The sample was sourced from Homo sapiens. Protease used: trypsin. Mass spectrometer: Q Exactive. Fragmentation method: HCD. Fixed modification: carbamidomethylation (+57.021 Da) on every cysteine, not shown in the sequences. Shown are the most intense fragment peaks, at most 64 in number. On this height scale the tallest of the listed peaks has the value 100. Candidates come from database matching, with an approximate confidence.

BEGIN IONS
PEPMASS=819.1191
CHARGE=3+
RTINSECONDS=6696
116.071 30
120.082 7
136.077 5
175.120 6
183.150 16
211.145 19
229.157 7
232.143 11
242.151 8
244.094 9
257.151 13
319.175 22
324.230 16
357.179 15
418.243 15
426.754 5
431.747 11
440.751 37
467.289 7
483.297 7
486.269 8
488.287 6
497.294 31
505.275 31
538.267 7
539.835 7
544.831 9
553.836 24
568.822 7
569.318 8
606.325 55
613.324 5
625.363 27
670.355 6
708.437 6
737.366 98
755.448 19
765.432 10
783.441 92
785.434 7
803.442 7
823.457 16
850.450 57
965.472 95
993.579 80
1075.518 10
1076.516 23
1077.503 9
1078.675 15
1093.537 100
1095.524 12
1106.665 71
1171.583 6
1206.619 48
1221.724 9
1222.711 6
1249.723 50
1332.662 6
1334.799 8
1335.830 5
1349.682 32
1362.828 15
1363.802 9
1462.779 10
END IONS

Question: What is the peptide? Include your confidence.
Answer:
1. TLRDPSLPLLE(me)LQDIMTSVSGR, probable

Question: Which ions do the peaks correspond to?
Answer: 175.120 is y(1); 183.150 is LP-CO internal; 211.145 is LP internal; 229.157 is LE(me)-CO internal; 232.143 is y(2); 242.151 is LQ internal; 244.094 is QD internal; 257.151 is LE(me) internal; 319.175 is y(3); 324.230 is LPL internal; 357.179 is LQD internal; 418.243 is y(4); 431.747 is b(8)-H2O++; 440.751 is b(8)++; 467.289 is PLLE(me) internal; 486.269 is b(4); 488.287 is b(9)-H2O++; 497.294 is b(9)++; 505.275 is y(5); 538.267 is y(10)-H2O++; 544.831 is b(10)-H2O++; 553.836 is b(10)++; 606.325 is y(6); 625.363 is b(11)++; 670.355 is b(6); 708.437 is PLLE(me)LQ internal; 737.366 is y(7); 755.448 is a(7); 765.432 is b(7)-H2O; 783.441 is b(7); 785.434 is y(21)+++; 850.450 is y(8); 965.472 is y(9); 993.579 is b(9); 1075.518 is y(10)-H2O; 1076.516 is y(10)-NH3; 1078.675 is a(10); 1093.537 is y(10); 1106.665 is b(10); 1206.619 is y(11); 1221.724 is a(11); 1249.723 is b(11); 1332.662 is y(12)-NH3; 1349.682 is y(12)